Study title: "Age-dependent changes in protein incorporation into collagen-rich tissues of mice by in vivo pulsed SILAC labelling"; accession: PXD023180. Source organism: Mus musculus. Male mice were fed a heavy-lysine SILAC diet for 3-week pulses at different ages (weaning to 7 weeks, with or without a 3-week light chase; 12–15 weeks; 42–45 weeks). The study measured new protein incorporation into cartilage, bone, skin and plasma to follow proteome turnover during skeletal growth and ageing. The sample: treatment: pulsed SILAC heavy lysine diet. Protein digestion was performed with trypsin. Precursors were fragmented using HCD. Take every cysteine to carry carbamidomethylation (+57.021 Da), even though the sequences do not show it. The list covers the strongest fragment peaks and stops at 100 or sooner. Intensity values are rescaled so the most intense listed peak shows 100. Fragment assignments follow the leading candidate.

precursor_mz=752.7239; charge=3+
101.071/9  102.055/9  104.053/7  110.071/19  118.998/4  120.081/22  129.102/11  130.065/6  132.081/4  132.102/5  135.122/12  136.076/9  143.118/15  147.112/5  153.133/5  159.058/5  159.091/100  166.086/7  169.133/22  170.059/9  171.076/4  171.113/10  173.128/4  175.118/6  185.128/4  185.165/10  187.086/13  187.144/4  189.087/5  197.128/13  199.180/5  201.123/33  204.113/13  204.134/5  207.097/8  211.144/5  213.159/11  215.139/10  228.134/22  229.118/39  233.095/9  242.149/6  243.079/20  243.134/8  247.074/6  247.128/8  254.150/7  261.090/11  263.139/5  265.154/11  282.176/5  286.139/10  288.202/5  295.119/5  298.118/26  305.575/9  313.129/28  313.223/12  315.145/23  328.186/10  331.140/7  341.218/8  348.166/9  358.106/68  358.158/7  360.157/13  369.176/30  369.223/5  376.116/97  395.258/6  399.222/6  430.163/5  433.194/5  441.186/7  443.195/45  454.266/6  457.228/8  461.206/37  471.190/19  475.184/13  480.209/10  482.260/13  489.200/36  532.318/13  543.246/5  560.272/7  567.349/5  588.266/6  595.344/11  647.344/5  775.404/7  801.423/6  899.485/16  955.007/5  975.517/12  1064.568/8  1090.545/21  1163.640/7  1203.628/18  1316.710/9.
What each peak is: 101.071 [imm(Q)], 102.055 [imm(E)], 110.071 [imm(H)], 135.122 [y1-H2O], 153.133 [y1], 159.091 [imm(W)], 254.150 [internal-PVG], 282.176 [y2], 286.139 [internal-GDL], 313.129 [b3-H2O], 331.140 [b3], 369.176 [internal-PVGD], 395.258 [y3], 399.222 [internal-GDLL], 441.186 [b4-H2O], 482.260 [internal-PVGDL], 532.318 [y4], 595.344 [internal-PVGDLL], 647.344 [y5], 775.404 [y6], 801.423 [y14^2+], 899.485 [y16^2+], 955.007 [y17-NH3^2+], 975.517 [y8], 1090.545 [y9], 1203.628 [y10], 1316.710 [y11]
ID: GSWQPVGDLLIDSLQDHLEK[+6.0201]
Chance of being right: 99%
Modified residues: a heavy SILAC label on K20
Elemental formula: C94[13C]6H156N26O33
Monoisotopic mass: 2255.1529 Da
Intensity explained: 29%
Bonds covered: 13 of 19
Protein's organism: Mus musculus
Order not shown by the fragments: G1-W3, P5-V6, G7-L9, S13-L14